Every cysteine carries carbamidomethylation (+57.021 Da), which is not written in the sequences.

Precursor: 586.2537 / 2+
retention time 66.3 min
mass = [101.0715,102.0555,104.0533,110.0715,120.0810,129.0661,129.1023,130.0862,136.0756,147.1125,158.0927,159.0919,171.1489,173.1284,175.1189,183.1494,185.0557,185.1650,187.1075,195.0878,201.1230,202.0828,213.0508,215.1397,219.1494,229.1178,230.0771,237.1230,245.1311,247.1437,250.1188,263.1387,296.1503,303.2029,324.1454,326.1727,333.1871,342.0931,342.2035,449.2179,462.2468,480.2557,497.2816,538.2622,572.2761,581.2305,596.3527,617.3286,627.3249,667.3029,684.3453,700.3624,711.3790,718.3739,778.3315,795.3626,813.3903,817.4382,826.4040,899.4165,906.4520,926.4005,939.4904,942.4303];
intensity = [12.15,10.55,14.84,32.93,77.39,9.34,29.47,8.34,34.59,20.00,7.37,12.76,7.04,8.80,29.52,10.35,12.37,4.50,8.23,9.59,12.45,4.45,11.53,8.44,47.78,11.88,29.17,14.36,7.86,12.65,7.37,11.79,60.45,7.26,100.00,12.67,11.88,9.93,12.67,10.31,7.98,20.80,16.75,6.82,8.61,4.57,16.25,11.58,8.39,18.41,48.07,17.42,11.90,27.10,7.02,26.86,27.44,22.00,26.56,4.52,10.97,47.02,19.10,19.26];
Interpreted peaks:
| m/z | ion |
|---|---|
| 102.0555 | imm E |
| 120.0810 | imm F |
| 158.0927 | y1-NH3 |
| 175.1189 | y1 |
| 202.0828 | a2 |
| 213.0508 | b2-NH3 |
| 230.0771 | b2 |
| 333.1871 | y3 |
| 342.0931 | b3-NH3 |
| 462.2468 | y4-H2O |
| 480.2557 | y4 |
| 627.3249 | y5 |
| 684.3453 | y6 |
| 813.3903 | y7 |
| 942.4303 | y8 |
Peptide call: DNEEGFFSAR
Match confidence: confident
PTMs: none
Formula: C50H70N14O19
Calculated mass: 1170.4942 Da
Mass error: -1.1 ppm
Residues whose order the peaks leave open: D1-N2, S8-A9

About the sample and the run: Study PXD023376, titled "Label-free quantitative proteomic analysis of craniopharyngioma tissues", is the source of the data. The sample is from Homo sapiens. Sample conditions: material: tumor tissue; clinical group: papillary craniopharyngioma. Peptides were generated by digestion with trypsin. For these measurements the instrument was Q Exactive Plus and fragmentation was done by HCD.